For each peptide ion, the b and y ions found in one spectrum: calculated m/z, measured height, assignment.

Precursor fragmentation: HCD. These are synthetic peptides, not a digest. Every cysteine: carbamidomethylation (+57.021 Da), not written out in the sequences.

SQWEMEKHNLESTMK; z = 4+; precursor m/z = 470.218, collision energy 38
* 147.113	100 "y1"
* 216.098	58 "b2"
* 278.153	43 "y2"
* 379.201	13 "y3"
* 466.233	39 "y4"
* 480.234	14 "y8(2+)"
* 595.276	25 "y5"
* 674.323	12 "y11(2+)"
* 708.360	12 "y6"
* 738.845	4 "y12(2+)"
* 822.403	19 "y7"
* 959.461	20 "y8"

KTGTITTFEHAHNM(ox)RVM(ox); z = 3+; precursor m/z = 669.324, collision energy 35
* 166.053	100 "y1"
* 230.150	16 "b2"
* 388.219	5 "b4"
* 410.184	10 "y6(2+)"
* 421.223	10 "y3"
* 445.702	5 "y7(2+)"
* 514.232	10 "y8(2+)"
* 558.788	13 "b10(2+)"
* 594.306	12 "b11(2+)"
* 652.287	9 "y10(2+)"
* 682.301	19 "y5"
* 702.811	9 "y11(2+)"
* 753.335	23 "y12(2+)"
* 809.877	9 "y13(2+)"
* 819.360	25 "y6"
* 860.401	13 "y14(2+)"
* 888.911	22 "y15(2+)"
* 890.397	18 "y7"
* 939.435	25 "y16(2+)"
* 979.509	15 "b9"
* 1027.456	9 "y8"

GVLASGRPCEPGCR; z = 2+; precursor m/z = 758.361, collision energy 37
* 157.097	23 "b2"
* 175.119	30 "y1"
* 270.181	45 "b3"
* 438.179	12 "y7(2+)"
* 489.224	100 "y4"
* 641.373	17 "b7"
* 875.350	64 "y7"
* 1027.499	49 "b10"